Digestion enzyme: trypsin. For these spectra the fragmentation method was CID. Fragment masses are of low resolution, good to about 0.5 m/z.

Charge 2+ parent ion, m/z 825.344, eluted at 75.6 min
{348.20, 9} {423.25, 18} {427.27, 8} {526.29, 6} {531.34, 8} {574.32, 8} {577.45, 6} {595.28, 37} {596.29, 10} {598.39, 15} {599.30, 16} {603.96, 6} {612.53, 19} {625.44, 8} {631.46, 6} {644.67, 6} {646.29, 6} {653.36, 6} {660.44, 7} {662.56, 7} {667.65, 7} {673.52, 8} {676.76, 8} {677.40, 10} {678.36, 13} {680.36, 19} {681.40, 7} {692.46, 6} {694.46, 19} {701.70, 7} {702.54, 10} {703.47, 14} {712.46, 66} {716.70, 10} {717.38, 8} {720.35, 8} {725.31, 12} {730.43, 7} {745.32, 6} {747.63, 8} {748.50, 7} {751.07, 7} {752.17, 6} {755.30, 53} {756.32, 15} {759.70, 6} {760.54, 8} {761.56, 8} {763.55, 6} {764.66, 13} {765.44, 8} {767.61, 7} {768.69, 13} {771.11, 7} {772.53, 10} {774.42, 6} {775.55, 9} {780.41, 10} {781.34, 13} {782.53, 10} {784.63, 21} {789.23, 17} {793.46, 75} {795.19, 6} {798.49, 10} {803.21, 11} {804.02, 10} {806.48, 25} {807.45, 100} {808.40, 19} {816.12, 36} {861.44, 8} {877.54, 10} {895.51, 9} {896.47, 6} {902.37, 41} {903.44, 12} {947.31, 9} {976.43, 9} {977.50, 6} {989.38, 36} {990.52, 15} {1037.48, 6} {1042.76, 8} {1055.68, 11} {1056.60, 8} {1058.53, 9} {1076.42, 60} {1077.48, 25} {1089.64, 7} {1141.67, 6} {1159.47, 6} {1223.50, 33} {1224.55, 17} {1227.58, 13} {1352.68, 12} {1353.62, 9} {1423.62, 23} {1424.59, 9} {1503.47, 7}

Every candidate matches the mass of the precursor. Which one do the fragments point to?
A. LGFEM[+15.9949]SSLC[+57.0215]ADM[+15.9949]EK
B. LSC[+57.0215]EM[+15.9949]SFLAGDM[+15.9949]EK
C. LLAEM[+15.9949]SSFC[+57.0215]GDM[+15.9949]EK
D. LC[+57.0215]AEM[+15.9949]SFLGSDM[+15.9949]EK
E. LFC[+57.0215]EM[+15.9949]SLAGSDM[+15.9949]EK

Choose C, LLAEM[+15.9949]SSFC[+57.0215]GDM[+15.9949]EK. Totals of matched b and y ions: 6 for A, 7 for B, 20 for C, 7 for D and 6 for E.

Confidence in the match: 0.99
Peak annotations: y3 (423.25), b4 (427.27), b5 (574.32), y5 (595.28), y5 isotope (596.29), y10++ (612.53), y11++ (676.76), y12++ (712.46), a7 (720.35), b7-H2O (730.43), y6 (755.30), y6 isotope (756.32), precursor-H2O++ (816.12), b8-H2O (877.54), b8 (895.51), b8 isotope (896.47), y7 (902.37), y7 isotope (903.44), y8 (989.38), y8 isotope (990.52), b9-H2O (1037.48), y9 (1076.42), y9 isotope (1077.48), y10 (1223.50), y10 isotope (1224.55), b11 (1227.58), y12 (1423.62), y12 isotope (1424.59), b13 (1503.47)